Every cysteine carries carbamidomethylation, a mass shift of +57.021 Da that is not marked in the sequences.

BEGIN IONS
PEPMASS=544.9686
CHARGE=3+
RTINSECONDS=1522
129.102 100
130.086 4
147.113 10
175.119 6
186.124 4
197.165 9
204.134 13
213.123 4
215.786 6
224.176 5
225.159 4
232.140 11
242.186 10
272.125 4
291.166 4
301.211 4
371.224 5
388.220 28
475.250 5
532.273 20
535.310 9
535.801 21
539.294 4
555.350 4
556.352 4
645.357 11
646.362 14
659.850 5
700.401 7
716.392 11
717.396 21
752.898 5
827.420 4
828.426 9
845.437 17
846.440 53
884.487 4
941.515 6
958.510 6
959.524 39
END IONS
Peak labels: 175.119 [y1], 301.211 [y5++], 659.850 [y12++], 752.898 [y14++], 539.294 [precursor-NH3+++]
Likeliest peptide: KSVGDLTSEDLKGKR
Probability correct: 90%
PTMs: none | Monoisotopic mass: 1631.8842 Da | Backbone bonds with an ion: 4 of 14 | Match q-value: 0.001 | Protein: Phosphoglycerate kinase (PGK, D8LEV5) | Position in protein: 90-104 | Stretches of unproven order: S2-V3, G4-D10, L11-K14
Likely interfering peptide: KLEALGSPSGK (2+), giving 147.113 [y1], 204.134 [y2], 242.186 [b2], 291.166 [y3], 388.220 [y4], 475.250 [y5], 532.273 [y6], 555.350 [b5], 645.357 [y7], 716.392 [y8], 845.437 [y9]

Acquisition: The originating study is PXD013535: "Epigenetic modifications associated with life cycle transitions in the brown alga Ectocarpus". Taxon: Ectocarpus siliculosus. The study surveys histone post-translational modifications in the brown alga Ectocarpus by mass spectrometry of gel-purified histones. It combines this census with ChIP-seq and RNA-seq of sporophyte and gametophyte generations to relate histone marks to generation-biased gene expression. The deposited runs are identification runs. Conditions of this sample: strain: Ec32; material: histones from isolated nuclei; extract: acid-extracted histones, SDS-PAGE gel band, protease digest. The digestion used trypsin. Measured on Q Exactive HF-X (HCD).